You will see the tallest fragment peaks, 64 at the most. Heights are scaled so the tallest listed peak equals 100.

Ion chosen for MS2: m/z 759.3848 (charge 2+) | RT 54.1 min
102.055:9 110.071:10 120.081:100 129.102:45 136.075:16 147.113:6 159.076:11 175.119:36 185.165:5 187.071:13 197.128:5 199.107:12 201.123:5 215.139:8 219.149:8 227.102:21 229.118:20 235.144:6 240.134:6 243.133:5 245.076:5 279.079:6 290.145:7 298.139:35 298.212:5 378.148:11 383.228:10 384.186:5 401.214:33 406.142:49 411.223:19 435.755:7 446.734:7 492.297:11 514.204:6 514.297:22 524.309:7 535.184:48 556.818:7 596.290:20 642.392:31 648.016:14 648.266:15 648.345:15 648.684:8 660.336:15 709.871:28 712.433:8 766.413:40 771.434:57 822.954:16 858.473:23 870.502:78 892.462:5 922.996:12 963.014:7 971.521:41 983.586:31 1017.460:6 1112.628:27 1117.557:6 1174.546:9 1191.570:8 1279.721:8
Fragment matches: 870.502 is y7 | 771.434 is y6 | 406.142 is b3 | 535.184 is b4 | 175.119 is y1 | 401.214 is y3 | 642.392 is y5 | 983.586 is y8 | 1112.628 is y9 | 514.297 is y4 | 227.102 is int PE | 229.118 is int VE | 136.075 is Imm-Y | 648.266 is b5 | 199.107 is int PE-CO | 378.148 is a3 | 492.297 is y8^2 | 102.055 is Imm-E | 215.139 is int EI-CO | 556.818 is y9^2 | 435.755 is y7^2 | 1117.557 is b9 | 279.079 is a2 | 384.186 is y3-NH3 | 243.133 is int EI | 201.123 is int VE-CO
Suggested sequence: C[Pyro-carbamidomethyl]YVEIVEKLPER (confidence 0.70)
Neutral mass: 1516.755 Da

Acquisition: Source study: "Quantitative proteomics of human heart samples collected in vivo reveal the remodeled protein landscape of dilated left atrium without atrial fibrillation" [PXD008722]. organism=Homo sapiens. Experimental condition: material: right atrium biopsy; clinical group: mitral valve regurgitation; fraction: 3. Proteolytic enzyme: trypsin. The peptide ions were fragmented by HCD; the mass spectrometer was Q Exactive.